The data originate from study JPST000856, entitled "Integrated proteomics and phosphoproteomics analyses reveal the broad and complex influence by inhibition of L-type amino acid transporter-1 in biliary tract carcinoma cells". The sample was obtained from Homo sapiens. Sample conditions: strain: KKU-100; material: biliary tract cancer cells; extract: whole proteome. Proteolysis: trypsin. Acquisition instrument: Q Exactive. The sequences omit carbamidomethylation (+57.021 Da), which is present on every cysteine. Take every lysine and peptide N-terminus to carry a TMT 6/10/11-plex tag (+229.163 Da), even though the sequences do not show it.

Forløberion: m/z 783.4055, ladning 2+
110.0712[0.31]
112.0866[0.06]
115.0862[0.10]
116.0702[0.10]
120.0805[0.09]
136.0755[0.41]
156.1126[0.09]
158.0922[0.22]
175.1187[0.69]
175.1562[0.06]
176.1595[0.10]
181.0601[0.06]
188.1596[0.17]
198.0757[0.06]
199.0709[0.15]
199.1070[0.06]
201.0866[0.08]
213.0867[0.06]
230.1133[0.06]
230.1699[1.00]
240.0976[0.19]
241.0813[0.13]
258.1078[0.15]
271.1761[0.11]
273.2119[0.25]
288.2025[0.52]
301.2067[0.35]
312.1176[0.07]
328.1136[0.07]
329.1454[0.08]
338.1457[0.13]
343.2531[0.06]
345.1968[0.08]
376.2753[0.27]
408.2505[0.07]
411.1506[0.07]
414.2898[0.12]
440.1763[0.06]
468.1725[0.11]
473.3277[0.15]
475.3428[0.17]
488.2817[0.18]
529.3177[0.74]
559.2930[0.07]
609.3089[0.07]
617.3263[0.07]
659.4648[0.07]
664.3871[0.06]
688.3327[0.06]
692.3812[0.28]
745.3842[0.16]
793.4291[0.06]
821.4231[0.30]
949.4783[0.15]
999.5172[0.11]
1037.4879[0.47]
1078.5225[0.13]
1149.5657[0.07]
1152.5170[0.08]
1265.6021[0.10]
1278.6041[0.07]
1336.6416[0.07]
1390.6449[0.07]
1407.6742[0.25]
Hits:
- ALDYEQEAELR (99%)
Formula: C65[13C]4H109N16[15N]O24
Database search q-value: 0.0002
Source protein: Protocadherin beta-14 (PCDHB14, Q9Y5E9)
Protein's organism: Homo sapiens
Order not fixed by the main ion series: none
Fragment ions:
110.0712[0.31] <unassigned>
112.0866[0.06] <imm(R-NH3)>
115.0862[0.10] <unassigned>
116.0702[0.10] <unassigned>
120.0805[0.09] <unassigned>
136.0755[0.41] <imm(Y)>
156.1126[0.09] <unassigned>
158.0922[0.22] <y1-NH3>
175.1187[0.69] <y1>
175.1562[0.06] <unassigned>
176.1595[0.10] <unassigned>
181.0601[0.06] <unassigned>
188.1596[0.17] <unassigned>
198.0757[0.06] <unassigned>
199.0709[0.15] <unassigned>
199.1070[0.06] <unassigned>
201.0866[0.08] <int EA>
213.0867[0.06] <unassigned>
230.1133[0.06] <int EQ-CO>
230.1699[1.00] <tag ion>
240.0976[0.19] <int EQ-H2O>
241.0813[0.13] <unassigned>
258.1078[0.15] <int EQ>
271.1761[0.11] <y2-NH3>
273.2119[0.25] <a1>
288.2025[0.52] <y2>
301.2067[0.35] <b1>
312.1176[0.07] <unassigned>
328.1136[0.07] <unassigned>
329.1454[0.08] <int QEA>
338.1457[0.13] <unassigned>
343.2531[0.06] <unassigned>
345.1968[0.08] <unassigned>
376.2753[0.27] <unassigned>
408.2505[0.07] <unassigned>
411.1506[0.07] <unassigned>
414.2898[0.12] <b2>
440.1763[0.06] <unassigned>
468.1725[0.11] <unassigned>
473.3277[0.15] <unassigned>
475.3428[0.17] <unassigned>
488.2817[0.18] <y4>
529.3177[0.74] <b3>
559.2930[0.07] <unassigned>
609.3089[0.07] <unassigned>
617.3263[0.07] <y5>
659.4648[0.07] <unassigned>
664.3871[0.06] <a4>
688.3327[0.06] <unassigned>
692.3812[0.28] <b4>
745.3842[0.16] <y6>
793.4291[0.06] <a5>
821.4231[0.30] <b5>
949.4783[0.15] <b6>
999.5172[0.11] <unassigned>
1037.4879[0.47] <y8>
1078.5225[0.13] <b7>
1149.5657[0.07] <b8>
1152.5170[0.08] <y9>
1265.6021[0.10] <y10>
1278.6041[0.07] <b9>
1336.6416[0.07] <unassigned>
1390.6449[0.07] <unassigned>
1407.6742[0.25] <unassigned>